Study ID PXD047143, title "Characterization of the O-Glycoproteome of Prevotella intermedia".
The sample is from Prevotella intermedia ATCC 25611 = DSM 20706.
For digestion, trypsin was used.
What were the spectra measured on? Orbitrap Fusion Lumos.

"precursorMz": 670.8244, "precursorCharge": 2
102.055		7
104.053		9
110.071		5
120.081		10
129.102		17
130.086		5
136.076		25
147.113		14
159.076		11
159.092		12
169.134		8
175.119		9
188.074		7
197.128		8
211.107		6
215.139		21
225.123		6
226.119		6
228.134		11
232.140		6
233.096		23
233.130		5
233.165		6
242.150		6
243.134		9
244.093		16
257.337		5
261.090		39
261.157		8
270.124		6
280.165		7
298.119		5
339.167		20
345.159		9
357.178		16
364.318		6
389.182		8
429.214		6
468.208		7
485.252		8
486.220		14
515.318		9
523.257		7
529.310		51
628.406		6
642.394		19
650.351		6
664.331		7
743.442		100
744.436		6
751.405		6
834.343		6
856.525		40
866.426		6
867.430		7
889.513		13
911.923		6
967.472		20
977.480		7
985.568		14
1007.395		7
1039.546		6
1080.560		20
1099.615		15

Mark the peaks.
| m/z | ion |
|---|---|
| 147.113 | y1 +K |
| 261.157 | y2 +N |
| 650.351 | y5 +FEL |
| 751.405 | y6 +T |
| 866.426 | y7 +D |
| 967.472 | y8 +T |
| 1080.560 | y9 +L |
| 261.090 | b2 +ME |
| 129.102 | y1-H2O |
| 130.086 | y1-NH3 |
| 233.096 | a2 |
| 102.055 | immonium E |
| 104.053 | immonium M |
| 120.081 | immonium F |

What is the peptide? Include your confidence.
#1 MELTDTFELNK (near certain, 99%)
Probably co-isolated: ELNEITLPTVGR (2+), giving y1 175.119, y2 232.140, b2 243.134, b3 357.178, b4 486.220, y5 529.310, y6 642.394, y7 743.442, y8 856.525, y9 985.568, y10 1099.615